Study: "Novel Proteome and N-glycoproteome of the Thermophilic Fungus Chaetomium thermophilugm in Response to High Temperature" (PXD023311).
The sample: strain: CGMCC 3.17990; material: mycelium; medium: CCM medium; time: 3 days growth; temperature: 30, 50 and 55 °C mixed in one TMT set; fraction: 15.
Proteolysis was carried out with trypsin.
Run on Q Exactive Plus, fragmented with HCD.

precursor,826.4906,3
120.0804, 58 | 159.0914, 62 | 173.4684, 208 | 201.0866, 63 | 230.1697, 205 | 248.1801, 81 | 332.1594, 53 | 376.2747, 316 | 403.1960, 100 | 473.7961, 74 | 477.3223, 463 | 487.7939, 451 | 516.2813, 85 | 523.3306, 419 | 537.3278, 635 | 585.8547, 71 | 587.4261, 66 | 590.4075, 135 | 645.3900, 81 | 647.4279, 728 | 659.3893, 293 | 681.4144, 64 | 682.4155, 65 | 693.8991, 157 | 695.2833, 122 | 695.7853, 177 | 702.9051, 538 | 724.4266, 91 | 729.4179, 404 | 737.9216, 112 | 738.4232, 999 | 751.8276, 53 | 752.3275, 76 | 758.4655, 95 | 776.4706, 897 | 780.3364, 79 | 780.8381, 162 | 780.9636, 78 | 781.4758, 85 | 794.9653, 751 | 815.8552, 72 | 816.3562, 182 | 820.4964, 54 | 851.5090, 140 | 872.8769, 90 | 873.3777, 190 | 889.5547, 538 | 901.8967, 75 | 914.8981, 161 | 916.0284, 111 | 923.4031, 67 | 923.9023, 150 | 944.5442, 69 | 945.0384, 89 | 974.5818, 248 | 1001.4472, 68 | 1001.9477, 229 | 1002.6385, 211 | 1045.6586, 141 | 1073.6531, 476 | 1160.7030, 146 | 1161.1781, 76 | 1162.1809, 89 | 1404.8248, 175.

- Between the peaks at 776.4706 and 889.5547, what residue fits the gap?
  The interval measures 113.0841 and matches leucine or isoleucine (L/I), residue mass 113.0841.

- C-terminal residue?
  K = lysine.

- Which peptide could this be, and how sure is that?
  1. [+229.1629]-K[+229.1629]WSNVPFSALIEGITK[+229.1629] - highly likely, 90%

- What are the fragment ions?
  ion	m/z
b9++	738.4232
y5	776.4706
b10++	794.9653
y4	647.4279
b5++	537.3278
b8++	702.9051
y6	889.5547
b5	1073.6531
y2	477.3223
b4++	487.7939
b9-H2O++	729.4179
y1	376.2747
b7++	659.3893
b4	974.5818
y7	1002.6385
intact tag	230.1697
b8-H2O++	693.8991
y9	1160.7030
a5	1045.6586
b11++	851.5090
y3	590.4075
b12++	916.0284
int(PFSA)	403.1960
y5-H2O	758.4655
b13++ iso1	945.0384
int(PFSAL)	516.2813
y10-H2O++	645.3900
b6++	585.8547
b13++	944.5442
b1	587.4261
immonium W	159.0914
immonium F	120.0804
precursor-H2O+++	820.4964
int(PFS)	332.1594

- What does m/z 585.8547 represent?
  m/z 585.8547 = b6++; the first 6 residues (KWSNVP), charge 2+.

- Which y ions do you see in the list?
  y1, y2, y3, y4, y5, y6, y7 and y9.

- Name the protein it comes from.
  NADPH--cytochrome P450 reductase (cprA, G0S5R5, Chaetomium thermophilum), residues 544 to 559.